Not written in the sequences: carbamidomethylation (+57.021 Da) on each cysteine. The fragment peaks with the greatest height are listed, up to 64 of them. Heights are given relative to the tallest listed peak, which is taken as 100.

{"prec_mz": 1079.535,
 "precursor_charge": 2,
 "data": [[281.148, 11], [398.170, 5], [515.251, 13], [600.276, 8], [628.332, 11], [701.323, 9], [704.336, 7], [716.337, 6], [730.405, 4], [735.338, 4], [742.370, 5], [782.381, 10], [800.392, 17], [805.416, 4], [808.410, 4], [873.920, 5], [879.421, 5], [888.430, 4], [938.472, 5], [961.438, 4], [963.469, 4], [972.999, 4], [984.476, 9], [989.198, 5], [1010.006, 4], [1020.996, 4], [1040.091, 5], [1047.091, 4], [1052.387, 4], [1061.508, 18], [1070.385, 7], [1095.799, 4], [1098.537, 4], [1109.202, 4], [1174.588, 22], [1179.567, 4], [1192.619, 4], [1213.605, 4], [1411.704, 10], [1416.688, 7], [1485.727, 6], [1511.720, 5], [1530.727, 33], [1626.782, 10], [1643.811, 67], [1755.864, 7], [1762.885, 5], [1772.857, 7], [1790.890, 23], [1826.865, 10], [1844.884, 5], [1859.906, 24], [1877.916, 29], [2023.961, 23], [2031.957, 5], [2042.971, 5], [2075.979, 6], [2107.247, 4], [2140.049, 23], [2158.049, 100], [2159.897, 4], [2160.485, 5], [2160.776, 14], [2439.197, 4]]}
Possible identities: {"DVFHTTVNFINQNLFSYV": "near certain"}
Protein match: BH3-interacting domain death agonist (Bid, P70444)
Location: 169-186
Taxon: Mus musculus
Precursor neutral mass: 2157.055 Da
Peptide ends: one end was not made by the enzyme
Fragment annotation: 281.148 y2, 398.170 FSY internal, 515.251 y4, 600.276 b5, 628.332 y5, 701.323 b6, 742.370 y6, 782.381 b7-H2O, 800.392 b7, 963.469 y16-H2O²⁺, 984.476 y8, 1020.996 b17²⁺, 1061.508 b9, 1174.588 b10, 1416.688 b12, 1530.727 b13, 1626.782 b14-NH3, 1643.811 b14, 1762.885 a15, 1772.857 b15-H2O, 1790.890 b15, 1859.906 b16-H2O, 1877.916 b16, 2023.961 b17-NH3, 2158.049 precursor

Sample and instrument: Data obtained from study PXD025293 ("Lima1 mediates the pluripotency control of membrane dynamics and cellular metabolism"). Species of origin: Mus musculus. Sample details: treatment: proximity-dependent biotinylation of Lima1 interactors; extract: anti-biotin antibody enrichment of biotinylated peptides. The proteins had been digested by trypsin. The measurements were made on timsTOF Pro. Where isotope peaks gave a fragment's charge, it was converted to its singly charged m/z.